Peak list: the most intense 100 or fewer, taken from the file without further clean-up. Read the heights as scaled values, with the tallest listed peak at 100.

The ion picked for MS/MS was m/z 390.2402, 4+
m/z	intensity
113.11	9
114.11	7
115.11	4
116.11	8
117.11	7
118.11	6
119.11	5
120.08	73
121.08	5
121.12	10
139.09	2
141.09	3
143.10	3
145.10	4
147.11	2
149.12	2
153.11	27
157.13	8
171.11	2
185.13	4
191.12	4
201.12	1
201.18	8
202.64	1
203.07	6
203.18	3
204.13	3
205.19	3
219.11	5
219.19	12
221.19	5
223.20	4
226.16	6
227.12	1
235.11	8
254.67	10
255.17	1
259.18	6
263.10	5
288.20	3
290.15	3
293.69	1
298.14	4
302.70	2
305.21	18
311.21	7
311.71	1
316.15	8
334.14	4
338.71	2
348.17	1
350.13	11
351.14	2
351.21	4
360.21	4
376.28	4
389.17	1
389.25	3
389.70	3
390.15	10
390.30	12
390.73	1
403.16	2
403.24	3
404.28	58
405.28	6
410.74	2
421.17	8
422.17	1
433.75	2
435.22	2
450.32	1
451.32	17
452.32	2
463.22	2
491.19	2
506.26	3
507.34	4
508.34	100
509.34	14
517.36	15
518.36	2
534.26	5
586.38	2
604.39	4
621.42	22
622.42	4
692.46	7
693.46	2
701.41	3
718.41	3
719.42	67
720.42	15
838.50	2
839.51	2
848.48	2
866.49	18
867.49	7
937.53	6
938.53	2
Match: (+304.21)-VLSDFALGK(+304.21)
Reliability: 0.99
Calculated monoisotopic mass: 1556.9388 Da
Mass error: -4.5 ppm
Intensity explained: 69%
From protein: CBS domain-containing protein (PHATRDRAFT_47178, B7G2R8)
Position in protein: 167-175
Protein's organism: Phaeodactylum tricornutum
Neutral mass: 1556.932 Da
Peak assignments: 451.32 y1, 226.16 y1++, 508.34 y2, 254.67 y2++, 621.42 y3, 311.21 y3++, 692.46 y4, 404.28 b1, 517.36 b2, 604.39 b3, 719.42 b4, 866.49 b5, 937.53 b6, 302.70 y3-NH3++, 586.38 b3-H2O, 701.41 b4-H2O, 848.48 b5-H2O, 376.28 a1, 838.50 a5, 157.13 int. AL-CO, 171.11 int. LG, 185.13 int. AL, 191.12 int. FA-CO, 201.12 int. LS, 203.07 int. SD, 219.11 int. FA, 235.11 int. DF-CO, 263.10 int. DF, 298.14 int. LSD-H2O, 316.15 int. LSD, 334.14 int. DFA, 350.13 int. SDF, 421.17 int. SDFA, 305.21 whole tag, 113.11 tag reporter, 114.11 tag reporter, 115.11 tag reporter, 116.11 tag reporter, 117.11 tag reporter, 118.11 tag reporter, 119.11 tag reporter, 121.12 tag reporter, 255.17 y2++ iso1, 351.14 int. SDF iso1, 405.28 b1 iso1, 422.17 int. SDFA iso1, 452.32 y1 iso1, 509.34 y2 iso1, 518.36 b2 iso1, 622.42 y3 iso1, 693.46 y4 iso1, 720.42 b4 iso1, 839.51 a5 iso1, 867.49 b5 iso1, 938.53 b6 iso1

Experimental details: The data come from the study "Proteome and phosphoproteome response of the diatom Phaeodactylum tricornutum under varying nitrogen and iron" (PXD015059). Sample organism: Phaeodactylum tricornutum. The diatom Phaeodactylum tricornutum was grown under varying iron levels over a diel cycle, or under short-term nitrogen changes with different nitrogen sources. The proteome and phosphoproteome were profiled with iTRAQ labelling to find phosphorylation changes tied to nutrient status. The sample: material: cells. Protein cleavage by trypsin. MS/MS acquired on LTQ Orbitrap Velos.